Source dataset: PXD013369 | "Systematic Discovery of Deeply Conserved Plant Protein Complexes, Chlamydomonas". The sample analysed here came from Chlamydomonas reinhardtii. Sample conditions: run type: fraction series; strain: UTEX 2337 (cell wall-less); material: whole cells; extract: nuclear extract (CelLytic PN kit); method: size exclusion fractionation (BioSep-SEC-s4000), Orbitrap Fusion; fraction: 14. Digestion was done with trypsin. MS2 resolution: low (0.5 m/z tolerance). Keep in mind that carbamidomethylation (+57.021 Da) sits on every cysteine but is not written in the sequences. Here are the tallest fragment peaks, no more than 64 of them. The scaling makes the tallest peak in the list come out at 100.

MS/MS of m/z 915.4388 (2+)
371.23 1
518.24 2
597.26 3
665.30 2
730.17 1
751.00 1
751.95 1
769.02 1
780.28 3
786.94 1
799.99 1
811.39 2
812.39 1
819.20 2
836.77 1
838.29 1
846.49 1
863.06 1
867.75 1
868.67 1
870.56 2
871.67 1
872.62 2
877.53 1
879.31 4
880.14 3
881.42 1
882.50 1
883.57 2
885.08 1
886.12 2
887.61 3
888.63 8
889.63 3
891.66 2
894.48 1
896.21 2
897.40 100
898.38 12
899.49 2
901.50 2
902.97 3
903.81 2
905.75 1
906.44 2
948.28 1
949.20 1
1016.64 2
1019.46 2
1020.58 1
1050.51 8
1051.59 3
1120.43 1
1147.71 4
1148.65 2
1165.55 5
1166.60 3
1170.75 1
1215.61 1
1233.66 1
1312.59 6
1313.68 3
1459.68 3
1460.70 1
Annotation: 597.26 [y5]; 811.39 [y7 +TL]; 1050.51 [y10 +PAA]; 1165.55 [y11 +D]; 1312.59 [y12 +F]; 1459.68 [y13 +F]; 518.24 [b5]; 665.30 [b6 +F]; 780.28 [b7 +D]; 1019.46 [b10 +PAA]; 812.39 [y7 13C]; 1020.58 [b10 13C]; 1051.59 [y10 13C]; 1166.60 [y11 13C]; 1313.68 [y12 13C]; 1460.70 [y13 13C]
Leading candidate: DAALFFDPAATLSSTM[Oxidation]R [99%]
Calculated monoisotopic mass: 1828.8666 Da; Matched intensity: 20%; Cleavages seen: 6 of 16; Protein match: Uncharacterized protein (CHLRE_14g614950v5, A0A2K3CXL0); Species: Chlamydomonas reinhardtii; Residues whose order the peaks leave open: D1-L4, P8-A10, T11-L12, S13-R17